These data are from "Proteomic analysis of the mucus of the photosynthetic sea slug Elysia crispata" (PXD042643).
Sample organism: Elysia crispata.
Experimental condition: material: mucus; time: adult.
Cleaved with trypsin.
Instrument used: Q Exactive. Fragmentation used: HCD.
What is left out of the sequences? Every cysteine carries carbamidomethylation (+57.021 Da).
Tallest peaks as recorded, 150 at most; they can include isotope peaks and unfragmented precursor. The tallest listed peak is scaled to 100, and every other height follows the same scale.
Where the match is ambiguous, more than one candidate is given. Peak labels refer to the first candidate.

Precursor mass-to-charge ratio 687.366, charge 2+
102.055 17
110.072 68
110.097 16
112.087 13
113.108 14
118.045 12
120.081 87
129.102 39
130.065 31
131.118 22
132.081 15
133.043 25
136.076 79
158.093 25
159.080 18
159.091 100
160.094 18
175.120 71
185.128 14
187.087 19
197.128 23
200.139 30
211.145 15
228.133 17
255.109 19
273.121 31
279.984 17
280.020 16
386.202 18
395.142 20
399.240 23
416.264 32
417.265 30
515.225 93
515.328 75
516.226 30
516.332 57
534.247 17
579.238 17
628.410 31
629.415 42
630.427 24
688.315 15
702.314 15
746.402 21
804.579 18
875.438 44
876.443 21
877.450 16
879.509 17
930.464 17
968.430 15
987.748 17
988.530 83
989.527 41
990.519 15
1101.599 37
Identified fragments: y1 at 175.12, y6 at 746.40, y7 at 875.44, y8 at 988.53, y9 at 1101.60, b3 at 273.12, b4 at 386.20, y1-NH3 at 158.09, b3-H2O at 255.11, Imm-E at 102.06, Imm-R-NH3 at 112.09, y7+i at 876.44, y7+2i at 877.45, y8+i at 989.53
Call: ASNILEDLETLR (prob. 90%)
Calculated mass: 1372.7198 Da
Matched intensity: 26%
Backbone bonds with an ion: 5 of 11
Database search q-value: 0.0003
Protein: Coatomer subunit delta (RRG08_003361, A0AAE0YC63)
Residues: 73-84
Organism: Elysia crispata
Neutral mass: 1372.717 Da
Order not fixed by the main ion series: A1-N3, D7-L11